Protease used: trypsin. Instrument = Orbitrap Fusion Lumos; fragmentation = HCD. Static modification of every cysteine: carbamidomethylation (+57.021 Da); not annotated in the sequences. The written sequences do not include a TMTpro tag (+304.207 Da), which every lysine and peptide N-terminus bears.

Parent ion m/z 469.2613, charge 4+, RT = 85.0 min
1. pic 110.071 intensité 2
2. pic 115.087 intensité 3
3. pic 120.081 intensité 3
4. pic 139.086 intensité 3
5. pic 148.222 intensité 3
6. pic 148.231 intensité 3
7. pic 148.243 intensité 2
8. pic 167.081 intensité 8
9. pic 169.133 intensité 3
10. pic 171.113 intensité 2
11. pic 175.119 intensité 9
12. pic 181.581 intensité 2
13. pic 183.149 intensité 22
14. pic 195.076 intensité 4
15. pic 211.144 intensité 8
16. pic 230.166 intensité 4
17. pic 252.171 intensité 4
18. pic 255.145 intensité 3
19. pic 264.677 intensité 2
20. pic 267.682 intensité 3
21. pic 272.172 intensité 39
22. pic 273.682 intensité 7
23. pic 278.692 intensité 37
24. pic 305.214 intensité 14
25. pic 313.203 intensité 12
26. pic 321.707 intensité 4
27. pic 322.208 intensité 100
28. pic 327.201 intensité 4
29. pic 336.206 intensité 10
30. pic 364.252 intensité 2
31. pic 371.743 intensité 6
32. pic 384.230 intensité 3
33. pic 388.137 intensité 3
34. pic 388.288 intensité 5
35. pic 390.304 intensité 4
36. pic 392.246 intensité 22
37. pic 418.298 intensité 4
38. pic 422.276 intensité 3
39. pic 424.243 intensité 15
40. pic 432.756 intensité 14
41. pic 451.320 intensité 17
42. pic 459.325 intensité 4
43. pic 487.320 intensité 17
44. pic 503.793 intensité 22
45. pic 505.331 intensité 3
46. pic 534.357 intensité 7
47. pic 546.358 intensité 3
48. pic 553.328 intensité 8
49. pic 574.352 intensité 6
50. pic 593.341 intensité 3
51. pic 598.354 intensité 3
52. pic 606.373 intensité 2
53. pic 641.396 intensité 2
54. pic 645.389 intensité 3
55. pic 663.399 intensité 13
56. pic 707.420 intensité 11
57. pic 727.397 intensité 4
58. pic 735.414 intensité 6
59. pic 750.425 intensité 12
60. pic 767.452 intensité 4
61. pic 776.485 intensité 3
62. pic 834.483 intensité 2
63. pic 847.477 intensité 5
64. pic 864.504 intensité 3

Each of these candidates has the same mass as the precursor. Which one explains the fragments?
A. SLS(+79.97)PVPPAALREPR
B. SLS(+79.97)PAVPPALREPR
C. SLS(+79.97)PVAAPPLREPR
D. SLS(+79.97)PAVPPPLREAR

Pick C, SLS(+79.97)PVAAPPLREPR. b and y ions matched to peaks: 6 for A, 5 for B, 10 for C and 5 for D.

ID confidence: 99%
Ions assigned:
175.119 y1
255.145 y2-NH3
272.172 y2
305.214 whole tag
364.252 a1
384.230 y6^2+
392.246 b1
424.243 y7-NH3^2+
432.756 y7^2+
487.320 b2-H2O
503.793 y9^2+
505.331 b2
553.328 y10^2+
574.352 b3-H3PO4
593.341 y11-NH3^2+
750.425 y6-NH3
767.452 y6
847.477 y7-NH3
864.504 y7